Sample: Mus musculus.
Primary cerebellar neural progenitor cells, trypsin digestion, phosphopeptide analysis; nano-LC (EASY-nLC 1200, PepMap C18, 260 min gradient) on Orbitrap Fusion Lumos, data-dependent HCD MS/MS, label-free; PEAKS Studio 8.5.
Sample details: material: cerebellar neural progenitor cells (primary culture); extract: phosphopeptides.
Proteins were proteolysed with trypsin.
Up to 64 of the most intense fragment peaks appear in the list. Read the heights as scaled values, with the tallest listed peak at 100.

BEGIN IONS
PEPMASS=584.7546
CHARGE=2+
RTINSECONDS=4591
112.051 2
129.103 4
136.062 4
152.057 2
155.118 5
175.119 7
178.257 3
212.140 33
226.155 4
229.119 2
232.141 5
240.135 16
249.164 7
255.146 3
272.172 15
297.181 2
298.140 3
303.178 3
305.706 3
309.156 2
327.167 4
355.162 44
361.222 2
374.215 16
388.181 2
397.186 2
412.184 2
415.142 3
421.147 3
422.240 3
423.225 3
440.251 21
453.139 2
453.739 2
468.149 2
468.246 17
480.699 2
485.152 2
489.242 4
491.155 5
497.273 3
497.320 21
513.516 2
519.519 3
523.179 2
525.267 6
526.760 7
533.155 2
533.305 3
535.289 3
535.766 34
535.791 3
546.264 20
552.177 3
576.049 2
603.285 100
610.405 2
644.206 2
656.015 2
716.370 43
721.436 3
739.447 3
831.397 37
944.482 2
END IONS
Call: GS[Phospho]LDLGGDAAGR (prob. 99%)
Mods: phosphorylation on S2
Chemical formula: C43H74N15O21P
Monoisotopic mass: 1167.4921 Da
Bond coverage: 10 of 11
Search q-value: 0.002
Fragment assignments: 175.119: y1, 229.119: int LD, 232.141: y2, 240.135: b3-H3PO4, 303.178: y3, 355.162: b4-H3PO4, 374.215: y4, 453.139: b4, 468.246: b5-H3PO4, 489.242: y5, 525.267: b6-H3PO4, 535.766: p-H3PO4^2+, 546.264: y6, 603.285: y7, 716.370: y8, 831.397: y9, 944.482: y10